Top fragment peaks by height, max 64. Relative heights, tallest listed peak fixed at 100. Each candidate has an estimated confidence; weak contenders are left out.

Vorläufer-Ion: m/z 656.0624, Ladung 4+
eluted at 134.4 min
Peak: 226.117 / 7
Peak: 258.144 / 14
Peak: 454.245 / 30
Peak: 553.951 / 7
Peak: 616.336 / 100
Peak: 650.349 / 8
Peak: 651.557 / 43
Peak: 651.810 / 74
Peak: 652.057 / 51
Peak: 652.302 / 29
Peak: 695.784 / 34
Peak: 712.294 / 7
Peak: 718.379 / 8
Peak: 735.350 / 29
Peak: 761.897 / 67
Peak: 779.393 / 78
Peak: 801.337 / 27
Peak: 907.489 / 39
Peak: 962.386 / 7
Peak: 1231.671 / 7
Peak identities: y2-H2O 258.144, y7^2+ 454.245, y15^3+ 553.951, y11^2+ 616.336, y5 650.349, prec-H2O^4+ 651.557, prec-NH3^4+ 651.810, prec-NH3^4+ M+1 652.057, prec-NH3^4+ M+2 652.302, b12^2+ 695.784, b6 712.294, y13^2+ 718.379, y19^3+ 735.350, y14^2+ 761.897, y6 779.393, b15^2+ 801.337, y7 907.489, b8 962.386, y11 1231.671
Proposed peptide: SSDKMYYSHSGFPGGIKEINFEK (prob. 90%)
Mods: none
Chemical formula: C118H173N29O37S
Calculated monoisotopic mass: 2620.2268 Da
Precursor error: -2.4 ppm
Matched intensity: 99%
Bond coverage: 10 of 22
Protein: Large ribosomal subunit protein uL13 (rplM, Q88N97)
Residues: 69-91
Organism: Pseudomonas putida
Observed mass: 2620.220 Da
Residues whose order the peaks leave open: S1-K4, M5-Y6, Y7-S8, G11-F12, P13-G15, I19-K23

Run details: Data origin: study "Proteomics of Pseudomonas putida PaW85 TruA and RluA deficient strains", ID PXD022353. The origin of the sample is Pseudomonas putida KT2440. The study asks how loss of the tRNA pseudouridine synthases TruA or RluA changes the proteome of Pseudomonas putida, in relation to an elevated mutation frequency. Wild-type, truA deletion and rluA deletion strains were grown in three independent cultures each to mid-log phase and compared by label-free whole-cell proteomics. The sample: strain: PaW85 (KT2440 isogenic); material: whole cells; genotype: rluA deletion; medium: M9 glucose + casamino acids; time: mid-log phase. Protease used: trypsin. MS used: LTQ Orbitrap XL.